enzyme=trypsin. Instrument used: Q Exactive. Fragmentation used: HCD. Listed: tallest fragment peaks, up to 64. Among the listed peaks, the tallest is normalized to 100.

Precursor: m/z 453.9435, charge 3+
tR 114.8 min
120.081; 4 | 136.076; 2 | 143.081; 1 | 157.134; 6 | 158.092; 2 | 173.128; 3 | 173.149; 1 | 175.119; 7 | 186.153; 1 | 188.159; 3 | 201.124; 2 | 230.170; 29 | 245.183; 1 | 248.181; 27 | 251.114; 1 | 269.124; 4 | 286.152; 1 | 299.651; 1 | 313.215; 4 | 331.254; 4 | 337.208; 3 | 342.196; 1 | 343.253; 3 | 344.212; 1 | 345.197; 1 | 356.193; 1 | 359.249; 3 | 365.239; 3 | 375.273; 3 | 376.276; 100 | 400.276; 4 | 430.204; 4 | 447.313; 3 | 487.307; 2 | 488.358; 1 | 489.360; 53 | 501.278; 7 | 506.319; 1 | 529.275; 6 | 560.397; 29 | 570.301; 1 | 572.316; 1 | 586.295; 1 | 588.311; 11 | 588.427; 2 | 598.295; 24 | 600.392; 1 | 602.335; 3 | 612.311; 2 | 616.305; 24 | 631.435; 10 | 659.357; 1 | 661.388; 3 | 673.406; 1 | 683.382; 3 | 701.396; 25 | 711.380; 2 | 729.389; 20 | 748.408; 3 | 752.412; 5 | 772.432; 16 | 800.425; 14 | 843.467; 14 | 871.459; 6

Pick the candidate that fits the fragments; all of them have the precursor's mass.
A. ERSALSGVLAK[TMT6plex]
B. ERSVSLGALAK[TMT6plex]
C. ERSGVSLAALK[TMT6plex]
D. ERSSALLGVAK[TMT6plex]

C = ERSGVSLAALK[TMT6plex]. b and y ions matched to peaks: 5 for A, 7 for B, 12 for C and 3 for D.

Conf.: high
Explained peaks: y1 +K[TMT6plex] 376.276 | y2 +L 489.360 | y2^2 245.183 | y3 +A 560.397 | y4 +A 631.435 | b2 +ER 286.152 | b4 +SG 430.204 | b5 +V 529.275 | b6 +S 616.305 | b7 +L 729.389 | b8 +A 800.425 | b9 +A 871.459 | y1-NH3 359.249 | b2-NH3 269.124 | b6-H2O 598.295 | b6-H2O^2 299.651 | b7-H2O 711.380 | b7-H2O^2 356.193 | a5 501.278 | a6 588.311 | a7 701.396 | a8 772.432 | a9 843.467 | internal AA 143.081 | internal SL-CO 173.128 | internal SL 201.124 | intact tag 230.170